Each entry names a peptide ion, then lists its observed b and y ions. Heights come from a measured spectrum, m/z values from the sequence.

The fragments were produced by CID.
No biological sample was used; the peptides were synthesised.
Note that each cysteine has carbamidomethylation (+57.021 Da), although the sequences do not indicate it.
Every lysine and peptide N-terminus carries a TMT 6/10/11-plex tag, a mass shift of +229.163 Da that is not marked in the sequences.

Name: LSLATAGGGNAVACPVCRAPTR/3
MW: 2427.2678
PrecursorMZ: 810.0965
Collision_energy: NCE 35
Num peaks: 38
343.254 13 b1
373.219 3 y3
380.698 2 y6++
430.286 12 b2
444.257 9 y4
478.758 4 y8++
543.370 13 b3
558.774 4 y9++
594.292 2 y10++
614.407 21 b4
643.826 3 y11++
679.345 2 y12++
715.455 15 b5
736.366 3 y13++
760.388 3 y6
764.877 5 y14++
786.492 16 b6
793.388 8 y15++
821.899 14 y16++
843.514 6 b7
857.417 27 y17++
859.457 2 y7
900.535 6 b8
907.941 39 y18++
943.460 43 y19++
956.509 8 y8
957.557 4 b9
993.017 12 b18++
1000.002 34 y20++
1028.535 13 b19++
1043.518 100 y21++
1071.600 7 b10
1127.585 24 b21++
1142.637 8 b11
1187.577 2 y10
1241.705 8 b12
1312.742 6 b13
1472.773 4 b14

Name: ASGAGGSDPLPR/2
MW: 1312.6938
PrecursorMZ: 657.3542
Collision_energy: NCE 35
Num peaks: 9
272.172 2 y2
301.207 1 b1
482.309 95 y4
516.298 2 b4
630.341 2 b6
798.410 1 y8
832.400 100 b8
1013.501 1 y11
1042.537 2 b10